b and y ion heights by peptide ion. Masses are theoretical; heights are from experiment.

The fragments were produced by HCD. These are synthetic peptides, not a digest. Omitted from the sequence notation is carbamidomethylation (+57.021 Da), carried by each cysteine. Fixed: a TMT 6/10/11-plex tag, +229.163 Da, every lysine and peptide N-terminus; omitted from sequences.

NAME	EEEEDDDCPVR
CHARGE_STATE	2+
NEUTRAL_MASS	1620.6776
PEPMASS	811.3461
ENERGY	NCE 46
# M/Z	Relative %	Ion
175.119	100	y1
531.271	85	y4
359.213	34	b1
617.298	30	b3
1091.421	30	b7
488.255	29	b2
371.240	25	y3
861.368	21	b5
976.394	18	b6
646.298	17	y5
746.341	17	b4
761.325	11	y6
274.187	4	y2
876.352	3	y7
1251.452	3	b8

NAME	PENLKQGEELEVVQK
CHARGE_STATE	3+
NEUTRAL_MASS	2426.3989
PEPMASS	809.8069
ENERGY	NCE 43
# M/Z	Relative %	Ion
376.276	100	y1
504.334	84	y2
742.411	58	b9++
570.308	56	b3
603.403	54	y3
456.266	52	b2
863.475	42	b11++
683.393	35	b4
677.890	33	b8++
702.471	25	y4
798.953	24	b10++
520.829	20	b5++
584.858	16	b6++
831.514	16	y5
613.369	14	b7++
913.009	9	b12++
944.598	9	y6
1259.704	8	y9
1168.709	4	b6

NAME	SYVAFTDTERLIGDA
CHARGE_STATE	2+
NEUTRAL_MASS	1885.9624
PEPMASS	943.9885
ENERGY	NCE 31
# M/Z	Relative %	Ion
899.465	100	b14++
874.463	29	y8
579.334	26	b3
1013.514	24	b7
480.266	21	b2
650.371	18	b4
317.202	16	b1
700.356	14	b10++
813.440	14	b12++
1308.643	12	y12
797.440	10	b5
644.373	8	y6
1237.606	8	y11
756.898	6	b11++
841.951	6	b13++
898.487	6	b6
1407.711	6	y13
1090.537	5	y10
1570.775	4	y14
989.490	3	y9
1243.604	3	b9
773.415	2	y7
1114.562	2	b8
375.187	1	y4

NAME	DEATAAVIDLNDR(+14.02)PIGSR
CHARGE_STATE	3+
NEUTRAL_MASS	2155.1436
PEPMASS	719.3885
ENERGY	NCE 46
# M/Z	Relative %	Ion
175.119	100	y1
717.362	100	b5
529.309	93	y5
345.197	87	b1
474.240	85	b2
788.399	84	b6
646.325	75	b4
350.217	58	y6++
545.277	55	b3
521.294	41	y9++
319.172	28	y3
887.467	16	b7
265.158	9	y5++
262.151	8	y2
919.497	6	b15++
1115.578	6	b9
407.730	5	y7++
464.752	4	y8++
814.428	3	b13++
1000.551	3	b8
755.920	2	y14++

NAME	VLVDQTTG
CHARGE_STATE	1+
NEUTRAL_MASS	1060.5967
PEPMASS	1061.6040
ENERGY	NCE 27
# M/Z	Relative %	Ion
656.418	100	b4
541.391	52	b3
442.323	41	b2
784.477	38	b5
885.524	38	b6
329.239	31	b1
986.572	20	b7
733.373	5	y7

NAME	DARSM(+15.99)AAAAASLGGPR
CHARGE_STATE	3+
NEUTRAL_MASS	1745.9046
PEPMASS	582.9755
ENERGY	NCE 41
# M/Z	Relative %	Ion
345.197	100	b1
728.405	65	y8
657.368	61	y7
799.442	58	y9
586.331	56	y6
286.671	49	b3++
386.215	44	y4
870.479	35	y10
175.119	32	y1
416.234	32	b2
499.299	30	y5
941.516	25	y11
624.814	21	b11++
330.187	18	b4++
581.298	18	b10++
545.779	17	b9++
272.172	15	y2
329.193	14	y3
510.261	10	b8++
701.865	10	y15++
439.224	6	b6++
403.705	4	b5++
474.742	4	b7++
659.367	4	b4
709.867	4	b13++
681.356	1	b12++
738.377	1	b14++

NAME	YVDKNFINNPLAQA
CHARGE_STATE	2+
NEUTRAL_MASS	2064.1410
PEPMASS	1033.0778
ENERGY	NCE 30
# M/Z	Relative %	Ion
783.938	100	b9++
889.006	57	b11++
924.525	47	b12++
832.464	32	b10++
988.554	28	b13++
499.287	20	y5
726.916	20	b8++
607.329	16	b3
669.895	16	b7++
1566.868	11	b9
1452.825	9	b8
393.234	6	b1
1225.698	6	b6
1338.782	5	b7
1078.630	4	b5
218.114	3	y2
1458.827	3	y11
289.151	2	y3
492.302	2	b2

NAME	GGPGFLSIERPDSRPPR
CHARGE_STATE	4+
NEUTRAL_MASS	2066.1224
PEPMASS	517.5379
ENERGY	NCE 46
# M/Z	Relative %	Ion
306.682	100	y5++
369.224	42	y3
498.287	41	b4
344.213	31	b2
175.119	25	y1
645.356	14	b5
272.172	8	y2
185.116	7	y3++
287.192	7	b1
728.393	5	b12++
412.722	3	y7++
441.266	3	b3
612.358	3	y5
845.472	3	b7
243.133	2	y6+++
655.352	2	y11++
758.440	2	b6
263.166	1	y4++
622.353	1	b10++

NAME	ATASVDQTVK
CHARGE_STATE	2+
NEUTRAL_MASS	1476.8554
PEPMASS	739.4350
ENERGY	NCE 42
# M/Z	Relative %	Ion
376.276	100	y1
774.419	65	b6
560.324	61	b4
301.207	49	b1
402.255	42	b2
704.450	38	y4
473.292	30	b3
475.344	26	y2
902.478	25	b7
576.392	20	y3
659.393	18	b5
819.477	17	y5
1003.526	14	b8
1005.578	10	y7
1076.615	9	y8
918.546	8	y6
1177.663	6	y9

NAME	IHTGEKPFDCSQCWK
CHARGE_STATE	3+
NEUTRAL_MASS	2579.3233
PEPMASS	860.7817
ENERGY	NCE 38
# M/Z	Relative %	Ion
343.254	100	b1
376.276	85	y1
742.419	56	b9++
480.313	46	b2
562.355	42	y2
562.845	40	b6++
1097.507	37	y6
722.386	35	y3
767.425	25	b5
1456.655	23	y9
907.460	15	y10++
1119.545	15	y14++
581.361	14	b3
937.476	14	y5
850.444	11	y4
1000.492	11	y12++
1051.016	10	y13++
638.382	6	b4

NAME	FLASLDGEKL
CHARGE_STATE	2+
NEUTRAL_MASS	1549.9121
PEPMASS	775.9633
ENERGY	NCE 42
# M/Z	Relative %	Ion
377.239	100	b1
490.323	45	b2
675.424	42	y4
561.360	32	b3
489.360	26	y2
648.392	22	b4
876.503	20	b6
790.451	12	y5
1061.604	10	y8
990.567	9	y7
1062.567	8	b8
1174.688	6	y9
618.402	5	y3
903.535	5	y6
761.476	4	b5
933.524	4	b7
710.416	2	b9++

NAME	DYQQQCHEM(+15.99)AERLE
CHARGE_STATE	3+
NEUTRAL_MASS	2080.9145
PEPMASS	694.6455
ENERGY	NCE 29
# M/Z	Relative %	Ion
659.779	100	y10++
636.319	71	b3
764.361	70	y6
595.267	48	b7++
595.750	47	y9++
893.403	44	y7
515.735	43	y8++
892.436	40	b5
617.325	36	y5
345.197	30	b1
508.260	30	b2
417.246	28	y3
1052.467	28	b6
733.306	26	b9++
148.060	18	y1
833.345	18	b11++
1030.462	17	y8
546.288	11	y4
768.824	11	b10++
1190.493	10	y9
261.145	9	y2
869.370	6	y13++
1318.568	5	b8